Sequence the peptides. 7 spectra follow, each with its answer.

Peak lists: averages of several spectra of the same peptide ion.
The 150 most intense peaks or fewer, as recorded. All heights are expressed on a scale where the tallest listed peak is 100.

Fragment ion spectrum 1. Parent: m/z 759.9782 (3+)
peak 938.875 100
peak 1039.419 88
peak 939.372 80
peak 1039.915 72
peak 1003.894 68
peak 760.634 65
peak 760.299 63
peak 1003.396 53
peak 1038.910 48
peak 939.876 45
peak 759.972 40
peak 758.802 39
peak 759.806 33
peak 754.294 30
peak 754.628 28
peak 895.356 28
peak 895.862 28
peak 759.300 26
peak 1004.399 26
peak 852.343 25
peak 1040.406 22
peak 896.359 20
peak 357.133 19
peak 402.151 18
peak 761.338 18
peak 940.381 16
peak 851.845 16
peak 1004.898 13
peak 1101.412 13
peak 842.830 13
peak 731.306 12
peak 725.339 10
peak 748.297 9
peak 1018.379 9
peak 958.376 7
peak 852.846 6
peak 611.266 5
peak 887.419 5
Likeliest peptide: SNAESSWGEEDKMESDDHPK - very likely
Chemical formula: C92H136N26O40S; Calculated mass: 2276.9128 Da; Cleavages seen: 7 of 19
Fragment assignments: 402.15 -> b4 | 611.27 -> y5 | 754.29 -> precursor-NH3³⁺ | 754.63 -> precursor-NH3³⁺ iso1 | 759.97 -> precursor³⁺ | 760.30 -> precursor³⁺ iso1 | 760.63 -> precursor³⁺ iso2 | 842.83 -> y14-H2O²⁺ | 851.85 -> y14²⁺ | 852.34 -> y14²⁺ iso1 | 852.85 -> y14²⁺ iso2 | 895.36 -> y15²⁺ | 895.86 -> y15²⁺ iso1 | 896.36 -> y15²⁺ iso2 | 938.88 -> y16²⁺ | 939.37 -> y16²⁺ iso1 | 939.88 -> y16²⁺ iso2 | 940.38 -> y16²⁺ iso3 | 958.38 -> y8 | 1003.40 -> y17²⁺ | 1003.89 -> y17²⁺ iso1 | 1004.40 -> y17²⁺ iso2 | 1004.90 -> y17²⁺ iso3 | 1038.91 -> y18²⁺ | 1039.42 -> y18²⁺ iso1 | 1039.92 -> y18²⁺ iso2 | 1040.41 -> y18²⁺ iso3

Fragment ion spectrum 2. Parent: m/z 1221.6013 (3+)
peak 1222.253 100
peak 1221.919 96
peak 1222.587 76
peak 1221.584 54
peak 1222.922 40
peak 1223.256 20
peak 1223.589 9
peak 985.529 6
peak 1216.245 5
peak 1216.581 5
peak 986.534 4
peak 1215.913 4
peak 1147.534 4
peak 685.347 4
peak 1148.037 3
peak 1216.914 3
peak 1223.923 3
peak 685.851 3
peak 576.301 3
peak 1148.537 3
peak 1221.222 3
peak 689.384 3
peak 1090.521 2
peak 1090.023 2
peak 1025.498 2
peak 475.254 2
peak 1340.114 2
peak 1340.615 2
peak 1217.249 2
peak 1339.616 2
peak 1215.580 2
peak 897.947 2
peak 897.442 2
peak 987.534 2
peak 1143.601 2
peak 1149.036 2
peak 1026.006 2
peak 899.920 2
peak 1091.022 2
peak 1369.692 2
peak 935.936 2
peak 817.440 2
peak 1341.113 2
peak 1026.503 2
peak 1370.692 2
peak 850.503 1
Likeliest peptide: RPSVPTVIAETDDNANIANAEDPEGTPAQLTTAQR - very likely
Chemical formula: C152H248N46O59; Calculated mass: 3661.7820 Da; Cleavages seen: 12 of 34
Fragment assignments: 475.25 -> y4 | 576.30 -> y5 | 685.35 -> y13²⁺ | 685.85 -> y13²⁺ iso1 | 689.38 -> y6 | 817.44 -> y7 | 850.50 -> b8 | 897.44 -> b17²⁺ | 897.95 -> b17²⁺ iso1 | 899.92 -> y17²⁺ | 985.53 -> y9 | 986.53 -> y9 iso1 | 987.53 -> y9 iso2 | 1025.50 -> b20²⁺ | 1026.01 -> b20²⁺ iso1 | 1026.50 -> b20²⁺ iso2 | 1090.02 -> b21²⁺ | 1090.52 -> b21²⁺ iso1 | 1091.02 -> b21²⁺ iso2 | 1143.60 -> y11 | 1147.53 -> b22²⁺ | 1148.04 -> b22²⁺ iso1 | 1148.54 -> b22²⁺ iso2 | 1149.04 -> b22²⁺ iso3 | 1215.58 -> precursor-H2O³⁺ | 1215.91 -> precursor-H2O³⁺ iso1 | 1216.25 -> precursor-H2O³⁺ iso2 | 1216.58 -> precursor-H2O³⁺ iso3 | 1221.58 -> precursor³⁺ | 1221.92 -> precursor³⁺ iso1 | 1222.25 -> precursor³⁺ iso2 | 1222.59 -> precursor³⁺ iso3 | 1339.62 -> b26²⁺ | 1340.11 -> b26²⁺ iso1 | 1340.62 -> b26²⁺ iso2 | 1341.11 -> b26²⁺ iso3 | 1369.69 -> y13 | 1370.69 -> y13 iso1

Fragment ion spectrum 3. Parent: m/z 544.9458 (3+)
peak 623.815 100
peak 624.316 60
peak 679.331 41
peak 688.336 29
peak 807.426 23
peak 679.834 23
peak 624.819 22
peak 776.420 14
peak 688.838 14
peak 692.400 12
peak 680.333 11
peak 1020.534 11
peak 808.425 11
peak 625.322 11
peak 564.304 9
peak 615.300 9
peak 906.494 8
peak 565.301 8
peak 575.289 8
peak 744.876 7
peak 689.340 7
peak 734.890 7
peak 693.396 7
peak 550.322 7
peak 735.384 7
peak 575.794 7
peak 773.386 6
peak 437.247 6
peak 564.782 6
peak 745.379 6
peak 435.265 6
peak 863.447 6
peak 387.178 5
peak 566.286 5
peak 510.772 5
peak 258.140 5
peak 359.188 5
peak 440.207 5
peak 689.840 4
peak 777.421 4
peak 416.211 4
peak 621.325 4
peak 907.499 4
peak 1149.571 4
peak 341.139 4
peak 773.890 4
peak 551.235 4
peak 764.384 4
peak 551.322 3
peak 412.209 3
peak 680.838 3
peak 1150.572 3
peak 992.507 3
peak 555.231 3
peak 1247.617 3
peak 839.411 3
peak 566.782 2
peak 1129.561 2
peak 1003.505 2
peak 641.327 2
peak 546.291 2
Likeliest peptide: SGLEPENVDKEFLR - near certain
Chemical formula: C71H113N19O25; Calculated mass: 1631.8155 Da; Cleavages seen: 11 of 13
Fragment assignments: 258.14 -> b3 | 341.14 -> int. PEN | 359.19 -> a4 | 387.18 -> b4 | 435.27 -> y3 | 440.21 -> int. PENV | 510.77 -> y8²⁺ | 546.29 -> y4-H2O | 555.23 -> int. PENVD | 564.30 -> y4 | 566.29 -> y9-H2O²⁺ | 566.78 -> y9-H2O²⁺ iso1 | 575.29 -> y9²⁺ | 575.79 -> y9²⁺ iso1 | 615.30 -> y10-NH3²⁺ | 623.82 -> y10²⁺ | 624.32 -> y10²⁺ iso1 | 624.82 -> y10²⁺ iso2 | 625.32 -> y10²⁺ iso3 | 679.33 -> y11-H2O²⁺ | 679.83 -> y11-H2O²⁺ iso1 | 680.33 -> y11-H2O²⁺ iso2 | 680.84 -> y11-H2O²⁺ iso3 | 688.34 -> y11²⁺ | 688.84 -> y11²⁺ iso1 | 689.34 -> y11²⁺ iso2 | 689.84 -> y11²⁺ iso3 | 692.40 -> y5 | 693.40 -> y5 iso1 | 744.88 -> y12²⁺ | 745.38 -> y12²⁺ iso1 | 764.38 -> y13-H2O²⁺ | 773.39 -> y13²⁺ | 773.89 -> y13²⁺ iso1 | 807.43 -> y6 | 808.43 -> y6 iso1 | 906.49 -> y7 | 907.50 -> y7 iso1 | 1003.51 -> y8-NH3 | 1020.53 -> y8 | 1149.57 -> y9 | 1150.57 -> y9 iso1

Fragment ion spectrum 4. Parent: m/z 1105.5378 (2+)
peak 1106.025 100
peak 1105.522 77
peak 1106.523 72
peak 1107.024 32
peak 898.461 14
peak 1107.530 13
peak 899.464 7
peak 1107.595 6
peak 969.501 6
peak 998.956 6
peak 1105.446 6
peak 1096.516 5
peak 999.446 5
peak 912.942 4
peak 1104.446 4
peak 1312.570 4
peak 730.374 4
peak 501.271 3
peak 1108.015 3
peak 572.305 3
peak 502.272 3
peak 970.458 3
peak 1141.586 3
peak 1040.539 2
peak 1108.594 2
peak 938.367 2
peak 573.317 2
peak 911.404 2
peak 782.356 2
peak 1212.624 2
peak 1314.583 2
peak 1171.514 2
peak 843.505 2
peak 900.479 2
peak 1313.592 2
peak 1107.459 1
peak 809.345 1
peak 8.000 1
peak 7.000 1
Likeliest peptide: TLGGGPSPDESATAAPASAAPAASR - very likely
Chemical formula: C91H148N28O36; Calculated mass: 2209.0611 Da; Cleavages seen: 11 of 24
Fragment assignments: 501.27 -> y5 | 572.31 -> y6 | 573.32 -> y6 iso1 | 730.37 -> y8 | 782.36 -> b9 | 898.46 -> y10 | 899.46 -> y10 iso1 | 900.48 -> y10 iso2 | 911.40 -> b10 | 912.94 -> y20²⁺ | 969.50 -> y11 | 1040.54 -> y12 | 1096.52 -> precursor-H2O²⁺ | 1105.52 -> precursor²⁺ | 1106.03 -> precursor²⁺ iso1 | 1106.52 -> precursor²⁺ iso2 | 1107.02 -> precursor²⁺ iso3 | 1141.59 -> y13 | 1212.62 -> y14 | 1312.57 -> b15 | 1313.59 -> b15 iso1 | 1314.58 -> b15 iso2

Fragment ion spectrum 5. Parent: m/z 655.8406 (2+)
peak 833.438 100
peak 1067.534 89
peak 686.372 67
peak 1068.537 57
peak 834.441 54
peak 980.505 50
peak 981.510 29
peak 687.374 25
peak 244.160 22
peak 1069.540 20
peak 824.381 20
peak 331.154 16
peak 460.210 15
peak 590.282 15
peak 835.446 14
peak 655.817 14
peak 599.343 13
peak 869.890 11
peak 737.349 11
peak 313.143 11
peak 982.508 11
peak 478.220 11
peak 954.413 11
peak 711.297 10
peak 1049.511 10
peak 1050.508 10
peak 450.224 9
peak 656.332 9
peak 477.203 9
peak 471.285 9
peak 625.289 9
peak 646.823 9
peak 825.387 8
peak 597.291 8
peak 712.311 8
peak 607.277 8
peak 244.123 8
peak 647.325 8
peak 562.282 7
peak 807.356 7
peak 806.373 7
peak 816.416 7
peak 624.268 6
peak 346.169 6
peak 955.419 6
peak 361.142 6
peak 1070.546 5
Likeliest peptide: SGVSFFSQNIPK - near certain
Chemical formula: C60H91N15O18; Calculated mass: 1309.6667 Da; Cleavages seen: 8 of 11; From protein: NAD(P)H-quinone oxidoreductase subunit 5, chloroplastic (ndhF, P46620); Protein positions: 498-509
Fragment assignments: 244.12 -> b3 | 244.16 -> y2 | 313.14 -> b4-H2O | 331.15 -> b4 | 450.22 -> a5 | 460.21 -> b5-H2O | 471.29 -> y4 | 477.20 -> int. FSQN | 478.22 -> b5 | 597.29 -> a6 | 599.34 -> y5 | 607.28 -> b6-H2O | 625.29 -> b6 | 646.82 -> precursor-H2O²⁺ | 647.33 -> precursor-H2O²⁺ iso1 | 686.37 -> y6 | 687.37 -> y6 iso1 | 712.31 -> b7 | 816.42 -> y7-NH3 | 833.44 -> y7 | 834.44 -> y7 iso1 | 835.45 -> y7 iso2 | 954.41 -> b9 | 955.42 -> b9 iso1 | 980.51 -> y8 | 981.51 -> y8 iso1 | 982.51 -> y8 iso2

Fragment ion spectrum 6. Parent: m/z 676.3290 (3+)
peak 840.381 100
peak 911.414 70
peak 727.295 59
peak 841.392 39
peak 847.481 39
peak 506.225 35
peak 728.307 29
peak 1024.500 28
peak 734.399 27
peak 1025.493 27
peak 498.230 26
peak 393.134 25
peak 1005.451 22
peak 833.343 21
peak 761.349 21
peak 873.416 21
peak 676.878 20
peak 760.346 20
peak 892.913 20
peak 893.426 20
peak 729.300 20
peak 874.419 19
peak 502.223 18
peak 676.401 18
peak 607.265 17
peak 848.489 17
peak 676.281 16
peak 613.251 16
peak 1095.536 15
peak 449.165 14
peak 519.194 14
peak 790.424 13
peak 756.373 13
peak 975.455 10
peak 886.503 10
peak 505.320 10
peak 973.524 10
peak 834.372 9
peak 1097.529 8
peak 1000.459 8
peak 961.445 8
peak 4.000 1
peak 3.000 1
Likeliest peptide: SGVPNFC(+57.02)AVALALNDMGYK - very likely
Chemical formula: C89H139N23O27S2; Calculated mass: 2025.9652 Da; Cleavages seen: 8 of 18
Fragment assignments: 498.23 -> y4 | 519.19 -> int. PNFC(+57.02) | 613.25 -> y5 | 727.30 -> y6 | 728.31 -> y6 iso1 | 729.30 -> y6 iso2 | 833.34 -> b8 | 840.38 -> y7 | 841.39 -> y7 iso1 | 911.41 -> y8 | 961.45 -> y18-H2O²⁺ | 1024.50 -> y9 | 1025.49 -> y9 iso1 | 1095.54 -> y10

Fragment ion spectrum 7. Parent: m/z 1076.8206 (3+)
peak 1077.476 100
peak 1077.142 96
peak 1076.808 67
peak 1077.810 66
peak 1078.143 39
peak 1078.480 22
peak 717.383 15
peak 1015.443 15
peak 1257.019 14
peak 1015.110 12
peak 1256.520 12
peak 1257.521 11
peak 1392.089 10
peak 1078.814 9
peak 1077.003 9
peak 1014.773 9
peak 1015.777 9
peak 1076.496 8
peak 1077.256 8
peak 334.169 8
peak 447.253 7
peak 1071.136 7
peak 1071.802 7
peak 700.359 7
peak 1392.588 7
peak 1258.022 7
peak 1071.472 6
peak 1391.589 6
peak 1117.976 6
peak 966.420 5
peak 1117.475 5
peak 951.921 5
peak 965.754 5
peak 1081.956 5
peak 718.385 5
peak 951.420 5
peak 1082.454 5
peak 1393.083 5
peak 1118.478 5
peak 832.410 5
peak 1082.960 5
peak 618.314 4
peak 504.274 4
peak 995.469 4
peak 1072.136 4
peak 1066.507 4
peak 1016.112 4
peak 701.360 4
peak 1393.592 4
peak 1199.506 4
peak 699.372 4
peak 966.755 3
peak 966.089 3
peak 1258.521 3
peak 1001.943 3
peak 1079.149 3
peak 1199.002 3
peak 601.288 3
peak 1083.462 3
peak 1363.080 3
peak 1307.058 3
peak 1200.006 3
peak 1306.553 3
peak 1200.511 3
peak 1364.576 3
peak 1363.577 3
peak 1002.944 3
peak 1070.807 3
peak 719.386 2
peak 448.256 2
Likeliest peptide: SVFIGNVDYAC(+57.02)TPEEVQQHFNSC(+57.02)GTVNR - very likely
Chemical formula: C137H206N40O47S2; Calculated mass: 3227.4400 Da; Cleavages seen: 11 of 27
Fragment assignments: 334.17 -> b3 | 447.25 -> b4 | 448.26 -> b4 iso1 | 504.27 -> b5 | 601.29 -> b6-NH3 | 618.31 -> b6 | 699.37 -> b7-H2O | 700.36 -> b7-NH3 | 701.36 -> b7-NH3 iso1 | 717.38 -> b7 | 718.39 -> b7 iso1 | 719.39 -> b7 iso2 | 832.41 -> b8 | 951.42 -> y16²⁺ | 951.92 -> y16²⁺ iso1 | 965.75 -> y25³⁺ | 966.09 -> y25³⁺ iso1 | 966.42 -> y25³⁺ iso2 | 966.76 -> y25³⁺ iso3 | 995.47 -> b9 | 1001.94 -> y17²⁺ | 1014.77 -> y26³⁺ | 1015.11 -> y26³⁺ iso1 | 1015.44 -> y26³⁺ iso2 | 1015.78 -> y26³⁺ iso3 | 1066.51 -> b10 | 1070.81 -> precursor-H2O³⁺ | 1071.14 -> precursor-NH3³⁺ | 1071.47 -> precursor-NH3³⁺ iso1 | 1071.80 -> precursor-NH3³⁺ iso2 | 1072.14 -> precursor-NH3³⁺ iso3 | 1076.81 -> precursor³⁺ | 1077.14 -> precursor³⁺ iso1 | 1077.48 -> precursor³⁺ iso2 | 1077.81 -> precursor³⁺ iso3 | 1081.96 -> y18²⁺ | 1082.45 -> y18²⁺ iso1 | 1082.96 -> y18²⁺ iso2 | 1083.46 -> y18²⁺ iso3 | 1117.48 -> y19²⁺ | 1117.98 -> y19²⁺ iso1 | 1118.48 -> y19²⁺ iso2 | 1199.00 -> y20²⁺ | 1199.51 -> y20²⁺ iso1 | 1200.01 -> y20²⁺ iso2 | 1200.51 -> y20²⁺ iso3 | 1256.52 -> y21²⁺ | 1257.02 -> y21²⁺ iso1 | 1257.52 -> y21²⁺ iso2 | 1258.02 -> y21²⁺ iso3 | 1363.08 -> y23²⁺ | 1363.58 -> y23²⁺ iso1 | 1391.59 -> y24²⁺ | 1392.09 -> y24²⁺ iso1 | 1392.59 -> y24²⁺ iso2 | 1393.08 -> y24²⁺ iso3

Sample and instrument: The sample was taken from Zea mays. These are CID spectra.